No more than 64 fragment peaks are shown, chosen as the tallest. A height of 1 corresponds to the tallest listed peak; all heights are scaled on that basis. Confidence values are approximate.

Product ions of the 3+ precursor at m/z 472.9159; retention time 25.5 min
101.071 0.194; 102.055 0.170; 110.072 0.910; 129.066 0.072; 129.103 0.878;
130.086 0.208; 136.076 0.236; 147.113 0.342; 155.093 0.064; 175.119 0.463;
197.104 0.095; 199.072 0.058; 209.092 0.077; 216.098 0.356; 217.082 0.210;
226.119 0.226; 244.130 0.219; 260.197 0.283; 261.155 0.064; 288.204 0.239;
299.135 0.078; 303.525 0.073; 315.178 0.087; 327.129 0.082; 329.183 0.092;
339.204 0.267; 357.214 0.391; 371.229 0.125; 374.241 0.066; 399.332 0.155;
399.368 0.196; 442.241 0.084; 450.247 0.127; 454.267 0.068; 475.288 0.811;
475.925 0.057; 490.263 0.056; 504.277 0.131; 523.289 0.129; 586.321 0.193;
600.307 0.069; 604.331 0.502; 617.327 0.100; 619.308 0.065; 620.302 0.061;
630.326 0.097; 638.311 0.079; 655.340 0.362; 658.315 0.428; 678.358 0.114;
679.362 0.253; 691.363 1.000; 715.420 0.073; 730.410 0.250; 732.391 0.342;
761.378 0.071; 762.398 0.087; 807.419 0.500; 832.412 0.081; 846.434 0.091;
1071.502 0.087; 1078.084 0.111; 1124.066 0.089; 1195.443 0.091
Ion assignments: 101.071 = Q immonium, 102.055 = E immonium, 129.103 = y1-H2O+, 130.086 = y1-NH3+, 147.113 = y1+, 226.119 = b2-H2O+, 244.130 = b2+, 260.197 = y2+, 299.135 = internal-PSN, 329.183 = internal-SQL, 339.204 = b3-H2O+, 357.214 = b3+, 371.229 = y3-NH3+, 454.267 = b4+, 475.288 = y4+, 523.289 = b5-H2O+, 586.321 = y5-H2O+, 604.331 = y5+, 638.311 = b6-NH3+, 655.340 = b6+, 691.363 = y6+, 762.398 = y7+
Candidate peptides:
  DKLPSNASESQLK (confidence 99%)
Mods: none
Molecular formula: C59H101N17O23
Share of listed intensity explained: 49%
Backbone bonds with an ion: 9 of 12
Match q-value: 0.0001

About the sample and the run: The sample derives from Schistosoma mansoni. Conditions of this sample: material: esophageal fragment; time: adult, 45 days after mouse infection. The protease used was trypsin.